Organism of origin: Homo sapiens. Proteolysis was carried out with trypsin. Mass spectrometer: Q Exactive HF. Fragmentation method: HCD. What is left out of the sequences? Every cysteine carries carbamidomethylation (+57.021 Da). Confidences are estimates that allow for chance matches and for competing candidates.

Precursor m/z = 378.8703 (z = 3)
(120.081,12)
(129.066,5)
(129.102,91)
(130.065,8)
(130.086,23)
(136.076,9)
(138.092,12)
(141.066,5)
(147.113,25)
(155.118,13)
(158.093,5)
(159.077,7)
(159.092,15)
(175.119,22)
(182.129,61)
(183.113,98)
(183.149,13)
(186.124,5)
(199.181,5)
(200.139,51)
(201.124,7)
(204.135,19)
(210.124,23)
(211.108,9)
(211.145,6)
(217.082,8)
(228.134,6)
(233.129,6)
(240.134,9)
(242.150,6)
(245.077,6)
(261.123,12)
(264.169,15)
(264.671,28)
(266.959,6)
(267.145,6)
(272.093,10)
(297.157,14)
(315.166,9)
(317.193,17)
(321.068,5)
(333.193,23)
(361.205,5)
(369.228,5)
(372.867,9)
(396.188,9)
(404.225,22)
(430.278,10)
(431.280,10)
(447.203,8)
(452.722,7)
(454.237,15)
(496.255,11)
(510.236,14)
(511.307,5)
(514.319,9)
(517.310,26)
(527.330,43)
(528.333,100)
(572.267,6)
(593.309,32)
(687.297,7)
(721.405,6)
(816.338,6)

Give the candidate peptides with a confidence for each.
1. QVGEKPYWK	99%

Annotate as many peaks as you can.
129.102,y1-H2O+
130.086,y1-NH3+
136.076,immonium Y
147.113,y1+
159.092,immonium W
200.139,a2+
210.124,b2-H2O+
211.108,b2-NH3+
228.134,b2+
267.145,b3-H2O+
297.157,y4++
315.166,internal-GEK
333.193,y2+
361.205,y5++
372.867,precursor-H2O+++
396.188,b4-H2O+
447.203,internal-PYW
454.237,y7++
496.255,y3+
593.309,y4+
721.405,y5+

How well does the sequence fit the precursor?
Theoretical m/z 378.8696; mass error +1.9 ppm.

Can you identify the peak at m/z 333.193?
The ion at m/z 333.193 is y2+, corresponding to the last 2 residues (WK), charge 1+.

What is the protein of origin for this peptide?
Thioredoxin domain-containing protein 17 (TXNDC17, Q9BRA2), residues 70 to 78.

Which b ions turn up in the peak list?
b2.